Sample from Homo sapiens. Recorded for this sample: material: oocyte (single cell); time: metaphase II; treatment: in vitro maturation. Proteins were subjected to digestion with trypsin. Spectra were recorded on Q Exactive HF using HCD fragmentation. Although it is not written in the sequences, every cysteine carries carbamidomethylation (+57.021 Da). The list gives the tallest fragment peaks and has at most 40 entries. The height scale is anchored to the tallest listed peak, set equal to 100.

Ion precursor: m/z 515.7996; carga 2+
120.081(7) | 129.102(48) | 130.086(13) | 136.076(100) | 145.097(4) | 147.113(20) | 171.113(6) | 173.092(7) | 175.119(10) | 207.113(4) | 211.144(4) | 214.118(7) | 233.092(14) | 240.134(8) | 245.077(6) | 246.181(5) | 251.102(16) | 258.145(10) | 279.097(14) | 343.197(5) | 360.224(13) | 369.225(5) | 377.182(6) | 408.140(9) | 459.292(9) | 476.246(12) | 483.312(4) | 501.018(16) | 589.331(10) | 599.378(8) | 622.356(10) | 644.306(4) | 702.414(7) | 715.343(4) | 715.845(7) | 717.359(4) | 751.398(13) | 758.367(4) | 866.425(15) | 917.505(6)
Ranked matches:
#1 LGSALLSNQK | firm
PTMs: none | Molecular formula: C44H79N13O15 | Theoretical neutral mass: 1029.5819 Da | Bonds covered: 7 of 9 | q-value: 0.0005 | Species: Homo sapiens | Precursor neutral mass: 1029.585 Da | Peptide ends: one end was not made by the enzyme
Labelled peaks:
* 147.113 = y1
* 476.246 = y4
* 589.331 = y5
* 702.414 = y6
* 917.505 = y9
* 171.113 = b2
* 258.145 = b3
* 129.102 = y1-18
* 130.086 = y1-17
* 343.197 = y6-17^2
* 240.134 = b3-18